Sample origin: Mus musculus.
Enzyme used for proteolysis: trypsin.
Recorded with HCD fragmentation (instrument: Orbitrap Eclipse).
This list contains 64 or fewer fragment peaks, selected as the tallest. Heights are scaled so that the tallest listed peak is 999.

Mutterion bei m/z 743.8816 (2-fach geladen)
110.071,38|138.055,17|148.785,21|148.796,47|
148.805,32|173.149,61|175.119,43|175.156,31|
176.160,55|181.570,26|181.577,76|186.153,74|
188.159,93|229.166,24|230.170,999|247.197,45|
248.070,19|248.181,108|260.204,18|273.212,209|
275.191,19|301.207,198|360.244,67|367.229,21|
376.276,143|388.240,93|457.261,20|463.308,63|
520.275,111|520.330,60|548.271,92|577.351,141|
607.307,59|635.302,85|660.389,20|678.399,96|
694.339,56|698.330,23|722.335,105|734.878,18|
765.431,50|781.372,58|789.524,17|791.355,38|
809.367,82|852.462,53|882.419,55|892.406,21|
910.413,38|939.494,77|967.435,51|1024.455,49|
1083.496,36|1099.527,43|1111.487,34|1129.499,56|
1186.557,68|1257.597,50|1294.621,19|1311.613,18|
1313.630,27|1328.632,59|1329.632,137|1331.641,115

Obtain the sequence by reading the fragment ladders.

For precursor m/z 743.8816 and charge 2+: neutral mass 1485.749 Da.

y series, C-terminal residue first, counted from water plus a proton (19.018):
y1 376.276: +357.258 = K(+229.16)
y2 463.308: +87.032 = S
y3 520.330: +57.022 = G
y4 577.351: +57.021 = G
y5 678.399: +101.048 = T
y6 765.431: +87.032 = S
y7 852.462: +87.031 = S
y8 939.494: +87.032 = S
y9 1099.527: +160.033 = C(+57.02)
y10 1186.557: +87.030 = S
Remainder from the last y ion to MH+: 300.20 = A with the terminal +229.16

Reading the b ions from the N-terminus, with a proton (1.007) as the start:
b1 301.207: +300.200 = A with the terminal +229.16
b2 388.240: +87.033 = S
b3 548.271: +160.031 = C(+57.02)
b4 635.302: +87.031 = S
b5 722.335: +87.033 = S
b6 809.367: +87.032 = S
b7 910.413: +101.046 = T
b8 967.435: +57.022 = G
b9 1024.455: +57.020 = G
b10 1111.487: +87.032 = S
What remains between the final b ion and the whole peptide (MH+, less water)? 357.26 = K(+229.16)

Calculated mass 1485.750 Da; matched peptide [TMT6plex]-ASC[Carbamidomethyl]SSSTGGSK[TMT6plex].

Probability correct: 99%
Peak assignments:
m/z 230.170: cleaved tag
m/z 248.070: SC[Carbamidomethyl] internal
m/z 273.212: a1
m/z 301.207: b1
m/z 360.244: a2
m/z 376.276: y1
m/z 388.240: b2
m/z 463.308: y2
m/z 520.275: a3
m/z 520.330: y3
m/z 548.271: b3
m/z 577.351: y4
m/z 607.307: a4
m/z 635.302: b4
m/z 660.389: y5-18
m/z 678.399: y5
m/z 694.339: a5
m/z 722.335: b5
m/z 734.878: p-18(2+)
m/z 765.431: y6
m/z 781.372: a6
m/z 791.355: b6-18
m/z 809.367: b6
m/z 852.462: y7
m/z 882.419: a7
m/z 892.406: b7-18
m/z 910.413: b7
m/z 939.494: y8
m/z 967.435: b8
m/z 1024.455: b9
m/z 1083.496: a10
m/z 1099.527: y9
m/z 1111.487: b10
m/z 1186.557: y10